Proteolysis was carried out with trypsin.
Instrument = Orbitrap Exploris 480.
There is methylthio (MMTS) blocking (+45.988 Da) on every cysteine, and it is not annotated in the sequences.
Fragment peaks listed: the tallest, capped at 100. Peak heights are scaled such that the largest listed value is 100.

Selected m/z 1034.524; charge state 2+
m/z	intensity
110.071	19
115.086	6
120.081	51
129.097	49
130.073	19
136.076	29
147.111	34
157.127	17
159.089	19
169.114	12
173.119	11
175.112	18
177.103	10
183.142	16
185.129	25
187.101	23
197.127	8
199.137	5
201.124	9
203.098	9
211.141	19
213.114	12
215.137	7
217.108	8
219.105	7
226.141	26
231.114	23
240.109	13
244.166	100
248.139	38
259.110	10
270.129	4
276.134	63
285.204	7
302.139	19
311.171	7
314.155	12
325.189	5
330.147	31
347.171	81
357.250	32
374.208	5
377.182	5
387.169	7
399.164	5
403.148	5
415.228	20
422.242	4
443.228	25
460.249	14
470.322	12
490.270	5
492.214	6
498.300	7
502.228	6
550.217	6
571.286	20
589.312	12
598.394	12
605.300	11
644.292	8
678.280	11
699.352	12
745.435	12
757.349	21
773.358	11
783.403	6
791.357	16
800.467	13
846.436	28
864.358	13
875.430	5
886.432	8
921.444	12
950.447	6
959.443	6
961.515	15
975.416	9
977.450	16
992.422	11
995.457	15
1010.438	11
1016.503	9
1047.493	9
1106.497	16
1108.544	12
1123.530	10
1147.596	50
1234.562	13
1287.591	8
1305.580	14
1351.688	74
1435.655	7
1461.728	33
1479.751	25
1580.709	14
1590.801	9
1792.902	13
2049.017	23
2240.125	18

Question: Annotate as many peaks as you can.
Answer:
147.111 y1
244.166 y2
357.250 y3
598.394 y5
1147.596 y10
1351.688 y12
1479.751 y13
1792.902 y16
276.134 b2
347.171 b3
460.249 b4
921.444 b8
1461.728 y13-H2O
259.110 b2-NH3
330.147 b3-NH3
443.228 b4-NH3
571.286 b5-H2O
699.352 b6-H2O
757.349 b7-NH3
1305.580 b12-H2O
1580.709 b14-H2O
248.139 a2
185.129 internal AL
377.182 internal TFQ
403.148 internal GEDT
120.081 imm. F

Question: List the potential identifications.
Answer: QFALEQGFGEDTFQILPK
Estimated probability: 0.99

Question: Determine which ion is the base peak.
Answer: The signal at m/z 244.166 is annotated y2: the last 2 residues (PK), charge 1+.

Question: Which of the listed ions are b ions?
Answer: b2, b3, b4 and b8.

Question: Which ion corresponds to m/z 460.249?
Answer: m/z 460.249 is identified as b4, representing the first 4 residues (QFAL), charge 1+.

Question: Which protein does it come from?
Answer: Protein AMBP (EOD39_19820, A0A444U0C9, Acipenser ruthenus), residues 33 to 50; the same sequence is also encoded elsewhere (other genes: 1).